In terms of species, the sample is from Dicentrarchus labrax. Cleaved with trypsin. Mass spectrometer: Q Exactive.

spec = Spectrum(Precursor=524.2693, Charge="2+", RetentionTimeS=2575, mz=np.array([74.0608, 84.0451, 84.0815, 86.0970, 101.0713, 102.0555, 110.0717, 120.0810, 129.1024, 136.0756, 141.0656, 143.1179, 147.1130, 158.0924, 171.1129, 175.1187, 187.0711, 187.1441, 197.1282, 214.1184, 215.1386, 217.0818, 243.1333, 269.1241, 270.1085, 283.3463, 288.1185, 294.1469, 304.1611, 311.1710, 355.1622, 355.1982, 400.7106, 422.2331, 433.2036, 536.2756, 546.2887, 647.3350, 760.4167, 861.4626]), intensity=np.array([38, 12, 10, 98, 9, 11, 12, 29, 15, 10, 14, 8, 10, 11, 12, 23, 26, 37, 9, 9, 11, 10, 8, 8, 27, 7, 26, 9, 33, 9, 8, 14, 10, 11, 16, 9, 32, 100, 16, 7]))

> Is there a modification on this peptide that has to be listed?
No, none.

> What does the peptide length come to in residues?
9 residues.

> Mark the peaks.
y1 at 175.12, y2 at 304.16, y3 at 433.20, y4 at 546.29, y5 at 647.34, y6 at 760.42, y7 at 861.46, b2 at 187.07, b3 at 288.12, y1-NH3 at 158.09, y7-H2O 2+ at 422.23, b3-H2O at 270.11, int. TL-CO at 187.14, int. TL-H2O at 197.13, int. TL at 215.14, int. DT at 217.08, int. LE at 243.13, immonium T at 74.06, immonium E-H2O at 84.05, immonium L/I at 86.10, immonium E at 102.06

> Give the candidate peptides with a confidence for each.
ADTLTLEER (0.85) / ADTLTIEER (0.10)

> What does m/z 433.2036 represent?
m/z 433.2036 represents y3, namely the last 3 residues (EER), charge 1+.

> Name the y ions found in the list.
y1, y2, y3, y4, y5, y6 and y7.

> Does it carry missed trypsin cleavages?
Zero missed sites.

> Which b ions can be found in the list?
b2 and b3.